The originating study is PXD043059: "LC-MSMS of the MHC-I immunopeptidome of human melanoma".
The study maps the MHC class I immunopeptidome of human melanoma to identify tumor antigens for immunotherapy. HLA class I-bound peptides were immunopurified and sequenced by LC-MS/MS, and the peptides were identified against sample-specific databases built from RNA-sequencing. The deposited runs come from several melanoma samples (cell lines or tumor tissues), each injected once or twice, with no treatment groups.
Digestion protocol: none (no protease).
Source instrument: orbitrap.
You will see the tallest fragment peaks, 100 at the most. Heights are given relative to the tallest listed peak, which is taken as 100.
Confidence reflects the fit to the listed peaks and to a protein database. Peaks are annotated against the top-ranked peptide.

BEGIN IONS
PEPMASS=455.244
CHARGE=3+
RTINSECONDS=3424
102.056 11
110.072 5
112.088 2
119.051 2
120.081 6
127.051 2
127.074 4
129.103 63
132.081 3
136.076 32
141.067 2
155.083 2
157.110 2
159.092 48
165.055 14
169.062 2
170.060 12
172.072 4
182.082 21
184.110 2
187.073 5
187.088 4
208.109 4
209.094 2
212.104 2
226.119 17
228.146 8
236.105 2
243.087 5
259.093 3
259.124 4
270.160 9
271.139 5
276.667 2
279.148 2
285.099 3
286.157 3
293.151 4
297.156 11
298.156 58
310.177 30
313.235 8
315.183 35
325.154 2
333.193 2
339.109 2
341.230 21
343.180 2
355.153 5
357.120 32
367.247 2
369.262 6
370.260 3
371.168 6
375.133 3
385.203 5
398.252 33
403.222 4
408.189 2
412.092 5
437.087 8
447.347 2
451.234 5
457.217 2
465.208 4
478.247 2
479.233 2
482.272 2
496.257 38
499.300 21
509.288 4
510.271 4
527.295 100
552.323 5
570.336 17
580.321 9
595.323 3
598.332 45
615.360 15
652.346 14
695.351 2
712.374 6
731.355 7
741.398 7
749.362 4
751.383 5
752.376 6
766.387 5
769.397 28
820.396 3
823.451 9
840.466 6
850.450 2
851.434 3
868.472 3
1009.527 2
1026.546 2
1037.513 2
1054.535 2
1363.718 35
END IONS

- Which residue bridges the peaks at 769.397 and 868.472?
  It works out to 99.075, which fits valine (V) (residue mass 99.068).

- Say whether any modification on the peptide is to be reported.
  No modification to report.

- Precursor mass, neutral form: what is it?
  With 1.00728 as the proton mass, (m/z − 1.00728) × 3 = 1362.710 Da.

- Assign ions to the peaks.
  102.056 = imm. E; 112.088 = imm. R-NH3; 136.076 = imm. Y; 159.092 = imm. W; 169.062 = int(GE-H2O); 172.072 = int(NG); 182.082 = y1; 187.073 = int(GE); 228.146 = b2; 271.139 = int(NGV); 286.157 = int(VW); 293.151 = y2-NH3; 310.177 = y2; 313.235 = a3; 315.183 = int(WK); 341.230 = b3; 343.180 = int(GVW); 370.260 = a4; 385.203 = b8(2+); 398.252 = b4; 457.217 = int(NGVW); 478.247 = y3-H2O; 479.233 = y3-NH3; 496.257 = y3; 499.300 = a5; 509.288 = b5-H2O; 510.271 = b5-NH3; 527.295 = b5; 570.336 = a6; 580.321 = b6-H2O; 595.323 = y4; 598.332 = b6; 652.346 = y5; 695.351 = b7-NH3; 712.374 = b7; 741.398 = a8; 749.362 = y6-NH3; 751.383 = b8-H2O; 752.376 = b8-NH3; 766.387 = y6; 769.397 = b8; 820.396 = y7-NH3; 840.466 = a9; 850.450 = b9-H2O; 851.434 = b9-NH3; 868.472 = b9; 1037.513 = b10-NH3; 1363.718 = precursor

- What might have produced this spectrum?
  - RALGEANGVWKY (prob. 0.99)

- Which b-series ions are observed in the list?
  b2, b3, b4, b5, b6, b7, b8 and b9.